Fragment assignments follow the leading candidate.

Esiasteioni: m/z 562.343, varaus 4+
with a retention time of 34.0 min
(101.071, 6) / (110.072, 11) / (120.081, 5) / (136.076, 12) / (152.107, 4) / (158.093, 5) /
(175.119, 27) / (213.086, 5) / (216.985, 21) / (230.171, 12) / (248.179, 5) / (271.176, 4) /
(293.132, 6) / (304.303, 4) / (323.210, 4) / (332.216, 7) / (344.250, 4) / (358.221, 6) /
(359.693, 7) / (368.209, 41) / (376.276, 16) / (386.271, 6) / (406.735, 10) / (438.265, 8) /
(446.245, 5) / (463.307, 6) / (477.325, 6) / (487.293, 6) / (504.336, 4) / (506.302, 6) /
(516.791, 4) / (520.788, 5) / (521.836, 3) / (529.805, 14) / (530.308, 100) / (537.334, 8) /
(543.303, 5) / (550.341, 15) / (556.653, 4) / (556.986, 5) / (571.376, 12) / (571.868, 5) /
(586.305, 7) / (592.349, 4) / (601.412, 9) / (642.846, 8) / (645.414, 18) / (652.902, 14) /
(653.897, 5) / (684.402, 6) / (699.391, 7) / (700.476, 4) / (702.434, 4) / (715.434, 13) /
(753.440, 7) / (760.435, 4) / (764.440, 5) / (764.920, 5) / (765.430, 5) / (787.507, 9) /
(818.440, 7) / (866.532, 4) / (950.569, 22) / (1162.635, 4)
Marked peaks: 376.276: y1, 504.336: y2, 715.434: y4, 358.221: y4++, 521.836: b6++, 571.376: b7++, 652.902: b8++, 702.434: b9++, 101.071: imm Q, 136.076: imm Y, 230.171: whole tag
Best candidate: [TMT6plex]-SGK[TMT6plex]PLTVYVQPNQK[TMT6plex], probable, 90%
Formula: C94[13C]12H175N22[15N]3O27
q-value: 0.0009

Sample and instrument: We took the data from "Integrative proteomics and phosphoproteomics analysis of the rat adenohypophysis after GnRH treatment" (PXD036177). Biological source: Rattus norvegicus. Sample conditions: material: adenohypophysis; multiplexed conditions: negative control and GnRH (gonadorelin) treated. Digested with trypsin. For these measurements the instrument was Q Exactive HF and fragmentation was done by HCD.